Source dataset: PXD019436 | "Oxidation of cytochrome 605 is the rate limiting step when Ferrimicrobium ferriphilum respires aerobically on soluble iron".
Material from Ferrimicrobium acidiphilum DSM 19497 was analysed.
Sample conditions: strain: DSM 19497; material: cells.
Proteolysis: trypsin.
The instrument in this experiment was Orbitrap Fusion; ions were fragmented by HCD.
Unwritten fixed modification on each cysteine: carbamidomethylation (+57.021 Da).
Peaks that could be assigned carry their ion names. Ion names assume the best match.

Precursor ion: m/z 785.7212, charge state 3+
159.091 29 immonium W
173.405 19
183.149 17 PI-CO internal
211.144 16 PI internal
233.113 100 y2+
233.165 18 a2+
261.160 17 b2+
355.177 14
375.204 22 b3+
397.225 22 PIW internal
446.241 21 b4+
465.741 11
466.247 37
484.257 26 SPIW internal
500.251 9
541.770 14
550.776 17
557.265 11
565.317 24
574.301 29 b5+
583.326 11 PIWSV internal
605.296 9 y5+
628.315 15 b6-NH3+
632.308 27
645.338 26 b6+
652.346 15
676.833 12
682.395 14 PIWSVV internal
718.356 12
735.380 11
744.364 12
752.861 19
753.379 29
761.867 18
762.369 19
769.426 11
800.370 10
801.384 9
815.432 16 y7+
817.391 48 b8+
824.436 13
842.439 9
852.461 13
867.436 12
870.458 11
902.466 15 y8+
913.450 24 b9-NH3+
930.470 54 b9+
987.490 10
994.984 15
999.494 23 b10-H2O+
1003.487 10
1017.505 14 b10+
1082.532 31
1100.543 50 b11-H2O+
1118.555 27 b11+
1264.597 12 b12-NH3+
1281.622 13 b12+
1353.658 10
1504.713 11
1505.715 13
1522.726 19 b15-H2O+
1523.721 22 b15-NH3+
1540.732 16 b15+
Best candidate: FLNAQAGDLSTYATSPIWSVVD
Confidence: 0.99
Modifications: none | Intensity explained: 59% | Cleavages seen: 14 of 21 | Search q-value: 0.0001 | Protein match: Periplasmic oligopeptide-binding protein (oppA, A0A0D8FXN5) | Location: 243-264 | Organism: Ferrimicrobium acidiphilum | Precursor neutral mass: 2354.142 Da | Specificity: one end was not made by the enzyme